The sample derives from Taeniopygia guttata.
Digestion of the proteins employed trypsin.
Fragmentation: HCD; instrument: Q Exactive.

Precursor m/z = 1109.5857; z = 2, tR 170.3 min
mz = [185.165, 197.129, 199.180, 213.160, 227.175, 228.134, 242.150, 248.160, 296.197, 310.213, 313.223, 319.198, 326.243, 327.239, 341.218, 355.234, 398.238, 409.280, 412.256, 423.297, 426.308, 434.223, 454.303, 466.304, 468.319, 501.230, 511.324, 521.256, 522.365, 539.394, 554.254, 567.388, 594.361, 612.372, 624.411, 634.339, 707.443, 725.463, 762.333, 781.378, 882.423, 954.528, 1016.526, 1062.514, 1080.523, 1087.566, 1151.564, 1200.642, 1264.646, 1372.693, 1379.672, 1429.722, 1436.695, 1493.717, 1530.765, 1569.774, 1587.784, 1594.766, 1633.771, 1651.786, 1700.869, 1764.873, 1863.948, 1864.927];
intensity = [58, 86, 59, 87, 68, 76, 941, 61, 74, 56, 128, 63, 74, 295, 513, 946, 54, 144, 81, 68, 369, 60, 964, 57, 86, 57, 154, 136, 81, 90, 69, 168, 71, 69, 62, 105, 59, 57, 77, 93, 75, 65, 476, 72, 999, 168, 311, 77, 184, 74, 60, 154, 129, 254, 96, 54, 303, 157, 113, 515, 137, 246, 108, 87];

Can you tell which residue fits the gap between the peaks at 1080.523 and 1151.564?
The gap comes to 71.041. The residue that fits is alanine (A), residue mass 71.037.

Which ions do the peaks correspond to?
248.16 = y2, 319.20 = y3, 434.22 = y4, 521.26 = y5, 634.34 = y6, 781.38 = y7, 882.42 = y8, 1080.52 = y10, 1151.56 = y11, 1264.65 = y12, 1379.67 = y13, 1436.70 = y14, 1493.72 = y15, 1594.77 = y16, 1651.79 = y17, 1764.87 = y18, 1863.95 = y19, 242.15 = b3, 355.23 = b4, 454.30 = b5, 567.39 = b6, 624.41 = b7, 725.46 = b8, 954.53 = b11, 1016.53 = y10-CH4SO, 1062.51 = y10-H2O, 1087.57 = y11-CH4SO, 1200.64 = y12-CH4SO, 1372.69 = y14-CH4SO, 1429.72 = y15-CH4SO, 1530.77 = y16-CH4SO, 1587.78 = y17-CH4SO, 1633.77 = y17-H2O, 1700.87 = y18-CH4SO, 707.44 = b8-H2O, 327.24 = a4, 426.31 = a5, 539.39 = a6, 185.17 = internal-IV-CO, 199.18 = internal-LI-CO, 213.16 = internal-IV, 227.18 = internal-LI, 326.24 = internal-LIV

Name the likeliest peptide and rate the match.
GALIVIGTGGDLAPTTM[Oxidation]LSDATK 99%

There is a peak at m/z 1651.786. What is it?
m/z: 1651.786 | Ion: y17 | Description: the last 17 residues (GTGGDLAPTTMLSDATK), charge 1+

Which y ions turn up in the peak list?
y2, y3, y4, y5, y6, y7, y8, y10, y11, y12, y13, y14, y15, y16, y17, y18 and y19.

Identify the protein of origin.
NAD(P)-binding domain-containing protein (A0A674H3V4), residues 105 to 127.